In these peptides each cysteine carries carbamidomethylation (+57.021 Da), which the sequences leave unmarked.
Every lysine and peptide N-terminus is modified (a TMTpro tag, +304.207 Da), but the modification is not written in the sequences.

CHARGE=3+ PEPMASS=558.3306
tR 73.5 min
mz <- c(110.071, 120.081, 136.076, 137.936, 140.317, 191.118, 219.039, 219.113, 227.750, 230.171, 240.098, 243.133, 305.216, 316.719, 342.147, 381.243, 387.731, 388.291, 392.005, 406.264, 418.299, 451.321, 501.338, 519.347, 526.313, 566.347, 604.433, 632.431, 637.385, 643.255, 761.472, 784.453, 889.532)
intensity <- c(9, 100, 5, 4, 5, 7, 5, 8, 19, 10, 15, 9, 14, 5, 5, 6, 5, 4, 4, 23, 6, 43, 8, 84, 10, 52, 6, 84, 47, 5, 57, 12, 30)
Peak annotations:
120.081: imm. F
191.118: internal-FA-CO
219.113: internal-FA
243.133: internal-LE
305.216: tag ion
406.264: b1
451.321: y1
501.338: b2-H2O
519.347: b2
566.347: y2
604.433: a3
632.431: b3
637.385: y3
761.472: b4
784.453: y4
889.532: b5
Candidate: TLLEQFADK
P(correct): 99%
Alternative assignments: none
Modifications: only the fixed ones | Elemental formula: C64[13C]14H127N13[15N]4O22 | Matched intensity: 83% | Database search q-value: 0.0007 | Taxon: Homo sapiens | Precursor neutral mass: 1671.970 Da | Order not shown by the fragments: none

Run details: The biological material was derived from Homo sapiens. Digest: trypsin. Fragmented by HCD.